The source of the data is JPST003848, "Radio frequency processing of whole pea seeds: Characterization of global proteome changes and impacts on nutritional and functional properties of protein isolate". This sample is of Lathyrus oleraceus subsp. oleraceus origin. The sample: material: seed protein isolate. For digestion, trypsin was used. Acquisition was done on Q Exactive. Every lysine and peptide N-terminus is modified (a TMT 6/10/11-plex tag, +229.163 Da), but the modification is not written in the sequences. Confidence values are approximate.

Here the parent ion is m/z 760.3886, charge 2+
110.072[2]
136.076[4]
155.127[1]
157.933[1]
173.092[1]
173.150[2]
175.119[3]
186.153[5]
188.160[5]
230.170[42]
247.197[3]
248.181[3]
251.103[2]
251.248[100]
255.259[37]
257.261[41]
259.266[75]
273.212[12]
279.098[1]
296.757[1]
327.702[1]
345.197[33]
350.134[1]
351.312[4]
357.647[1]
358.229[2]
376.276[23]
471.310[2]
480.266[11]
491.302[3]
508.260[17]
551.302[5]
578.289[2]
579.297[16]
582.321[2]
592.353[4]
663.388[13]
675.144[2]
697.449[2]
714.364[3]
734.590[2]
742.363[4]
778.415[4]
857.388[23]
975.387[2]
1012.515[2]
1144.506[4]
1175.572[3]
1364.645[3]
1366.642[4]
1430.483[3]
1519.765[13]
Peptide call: DYAYDATDK - firm, 99%
Formula: C62[13C]8H104N12[15N]2O23 | Monoisotopic mass: 1518.7608 Da | Error: +1.2 ppm | Matched intensity: 41% | Neutral mass: 1518.763 Da | Residues whose order the peaks leave open: none
Fragment annotation:
110.072[2] (?)
136.076[4] (imm Y)
155.127[1] (?)
157.933[1] (?)
173.092[1] (?)
173.150[2] (?)
175.119[3] (?)
186.153[5] (?)
188.160[5] (?)
230.170[42] (whole tag)
247.197[3] (?)
248.181[3] (?)
251.103[2] (?)
251.248[100] (?)
255.259[37] (?)
257.261[41] (?)
259.266[75] (?)
273.212[12] (?)
279.098[1] (?)
296.757[1] (?)
327.702[1] (?)
345.197[33] (b1)
350.134[1] (internal AYD)
351.312[4] (?)
357.647[1] (?)
358.229[2] (?)
376.276[23] (y1)
471.310[2] (?)
480.266[11] (a2)
491.302[3] (y2)
508.260[17] (b2)
551.302[5] (a3)
578.289[2] (?)
579.297[16] (b3)
582.321[2] (?)
592.353[4] (y3)
663.388[13] (y4)
675.144[2] (?)
697.449[2] (?)
714.364[3] (a4)
734.590[2] (?)
742.363[4] (b4)
778.415[4] (y5)
857.388[23] (b5)
975.387[2] (?)
1012.515[2] (y7)
1144.506[4] (b8)
1175.572[3] (y8)
1364.645[3] (?)
1366.642[4] (?)
1430.483[3] (?)
1519.765[13] (p)